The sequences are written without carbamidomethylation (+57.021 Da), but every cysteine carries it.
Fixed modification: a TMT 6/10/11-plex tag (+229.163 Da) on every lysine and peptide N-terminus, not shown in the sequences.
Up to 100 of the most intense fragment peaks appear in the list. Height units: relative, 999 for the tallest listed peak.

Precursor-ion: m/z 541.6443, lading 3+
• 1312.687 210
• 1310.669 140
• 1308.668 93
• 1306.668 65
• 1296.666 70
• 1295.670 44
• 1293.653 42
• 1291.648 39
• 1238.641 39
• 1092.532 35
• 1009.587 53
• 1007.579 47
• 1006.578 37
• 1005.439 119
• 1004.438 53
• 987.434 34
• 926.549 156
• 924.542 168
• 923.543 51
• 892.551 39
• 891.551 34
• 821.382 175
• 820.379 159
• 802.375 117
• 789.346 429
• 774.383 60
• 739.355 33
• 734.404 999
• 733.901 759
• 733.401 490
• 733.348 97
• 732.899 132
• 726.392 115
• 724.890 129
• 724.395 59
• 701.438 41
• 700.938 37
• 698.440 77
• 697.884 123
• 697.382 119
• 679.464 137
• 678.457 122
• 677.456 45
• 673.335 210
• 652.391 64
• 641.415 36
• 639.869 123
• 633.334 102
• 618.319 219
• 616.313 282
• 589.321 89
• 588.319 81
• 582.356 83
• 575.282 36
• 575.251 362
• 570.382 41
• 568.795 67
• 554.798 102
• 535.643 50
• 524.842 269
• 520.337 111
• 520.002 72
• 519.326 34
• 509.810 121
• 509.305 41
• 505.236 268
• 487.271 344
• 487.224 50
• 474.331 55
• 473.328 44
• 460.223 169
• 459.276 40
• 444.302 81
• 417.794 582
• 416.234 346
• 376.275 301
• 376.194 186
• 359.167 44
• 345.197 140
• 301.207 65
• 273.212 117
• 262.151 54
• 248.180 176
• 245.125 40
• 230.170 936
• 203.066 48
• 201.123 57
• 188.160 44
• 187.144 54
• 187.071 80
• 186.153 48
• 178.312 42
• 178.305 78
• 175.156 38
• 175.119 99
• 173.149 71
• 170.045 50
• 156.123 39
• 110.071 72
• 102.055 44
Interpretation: DDDVDTKK
Match confidence: fairly confident
Modifications: only the fixed ones
Formula: C61[13C]12H122N13[15N]3O24
Theoretical neutral mass: 1621.9132 Da
Error: -1.3 ppm
Intensity explained: 25%
Bonds covered: 5 of 7
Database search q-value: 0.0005
Cleavage: one end was not made by the enzyme
Order taken from the database: V4-D5, T6-K7
Labelled peaks:
* 230.170 = cleaved tag
* 345.197 = b1
* 376.275 = y1
* 417.794 = y3²⁺
* 460.223 = b2
* 524.842 = y5²⁺
* 535.643 = precursor-H2O³⁺
* 575.251 = b3
* 582.356 = y6²⁺
* 639.869 = y7²⁺
* 789.346 = b5

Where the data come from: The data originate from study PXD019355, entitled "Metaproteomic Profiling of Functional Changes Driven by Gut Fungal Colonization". Sample: Mus musculus. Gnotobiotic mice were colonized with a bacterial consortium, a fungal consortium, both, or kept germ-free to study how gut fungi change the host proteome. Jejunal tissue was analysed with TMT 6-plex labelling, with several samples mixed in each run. Sample details: material: jejunal tissue. The protease here was trypsin. Note that the data were acquired on Orbitrap Fusion Lumos with HCD fragmentation.